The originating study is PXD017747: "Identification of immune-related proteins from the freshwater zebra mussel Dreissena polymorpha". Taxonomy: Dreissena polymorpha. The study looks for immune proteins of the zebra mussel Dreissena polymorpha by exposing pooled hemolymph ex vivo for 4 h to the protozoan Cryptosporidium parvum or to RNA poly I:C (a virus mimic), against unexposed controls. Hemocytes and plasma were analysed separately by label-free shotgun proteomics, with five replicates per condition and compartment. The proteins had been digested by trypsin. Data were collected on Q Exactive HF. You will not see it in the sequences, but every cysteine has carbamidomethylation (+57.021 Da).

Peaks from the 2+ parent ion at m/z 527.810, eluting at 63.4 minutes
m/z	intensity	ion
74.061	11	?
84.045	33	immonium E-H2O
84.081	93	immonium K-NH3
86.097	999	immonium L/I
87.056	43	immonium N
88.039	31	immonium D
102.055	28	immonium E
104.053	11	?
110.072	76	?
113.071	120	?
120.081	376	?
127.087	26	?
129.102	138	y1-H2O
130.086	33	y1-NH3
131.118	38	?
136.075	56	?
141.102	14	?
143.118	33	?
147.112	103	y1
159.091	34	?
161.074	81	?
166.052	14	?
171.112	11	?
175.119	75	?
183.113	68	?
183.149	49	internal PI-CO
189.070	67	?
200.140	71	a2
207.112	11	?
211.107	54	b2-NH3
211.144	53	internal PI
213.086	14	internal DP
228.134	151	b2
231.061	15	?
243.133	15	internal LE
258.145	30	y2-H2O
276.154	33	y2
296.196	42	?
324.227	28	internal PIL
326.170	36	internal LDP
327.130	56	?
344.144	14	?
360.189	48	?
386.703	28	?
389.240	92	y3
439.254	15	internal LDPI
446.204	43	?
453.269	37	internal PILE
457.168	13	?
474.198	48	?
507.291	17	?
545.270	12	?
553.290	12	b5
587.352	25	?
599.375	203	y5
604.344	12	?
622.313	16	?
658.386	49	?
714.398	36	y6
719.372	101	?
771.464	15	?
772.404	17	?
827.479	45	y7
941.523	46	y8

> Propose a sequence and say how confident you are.
INLDPILEK
How sure: confident
Next best: nothing close

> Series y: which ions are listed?
y1, y2, y3, y5, y6, y7 and y8.

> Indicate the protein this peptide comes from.
Protein tweety homolog (DPMN_024513, A0A9D4LRJ9), residues 202 to 210.

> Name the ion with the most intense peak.
m/z 86.097 is assigned as immonium L/I, that is, the immonium ion of leucine or isoleucine.